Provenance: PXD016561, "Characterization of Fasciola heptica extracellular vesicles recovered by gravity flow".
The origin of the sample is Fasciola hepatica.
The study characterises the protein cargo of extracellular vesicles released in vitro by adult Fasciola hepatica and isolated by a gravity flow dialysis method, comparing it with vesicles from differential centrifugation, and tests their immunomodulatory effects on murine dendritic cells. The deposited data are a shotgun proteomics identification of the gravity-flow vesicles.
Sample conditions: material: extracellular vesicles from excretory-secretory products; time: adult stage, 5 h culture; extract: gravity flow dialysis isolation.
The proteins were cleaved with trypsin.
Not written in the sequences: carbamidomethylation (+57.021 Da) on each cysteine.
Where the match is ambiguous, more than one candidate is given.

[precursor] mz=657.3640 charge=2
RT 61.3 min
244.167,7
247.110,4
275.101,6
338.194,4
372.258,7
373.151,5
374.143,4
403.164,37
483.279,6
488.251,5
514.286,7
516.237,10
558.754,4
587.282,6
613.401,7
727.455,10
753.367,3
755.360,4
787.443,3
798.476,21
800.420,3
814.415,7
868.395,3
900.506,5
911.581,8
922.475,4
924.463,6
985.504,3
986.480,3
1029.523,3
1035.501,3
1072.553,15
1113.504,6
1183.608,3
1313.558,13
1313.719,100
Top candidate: (-17.03)-QYQLANIQKPK - confident
PTMs: cyclisation to pyroglutamate on the N-terminus | Theoretical neutral mass: 1312.7139 Da | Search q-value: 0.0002 | Protein: V-ral simian leukemia viral oncogene B (Ras GTP binding protein) (D915_002776, A0A4E0RVJ0) | Location: 170-180 | Species: Fasciola hepatica | Neutral mass: 1312.713 Da | Order not shown by the fragments: Q1-Y2, P10-K11
Matched peaks: y2 = 244.167, a2 = 247.110, b2 = 275.101, y3 = 372.258, b3 = 403.164, a4 = 488.251, b4 = 516.237, b5 = 587.282, y5 = 613.401, y6 = 727.455, y7 = 798.476, b7 = 814.415, y8 = 911.581, b8-18 = 924.463, prec = 1313.719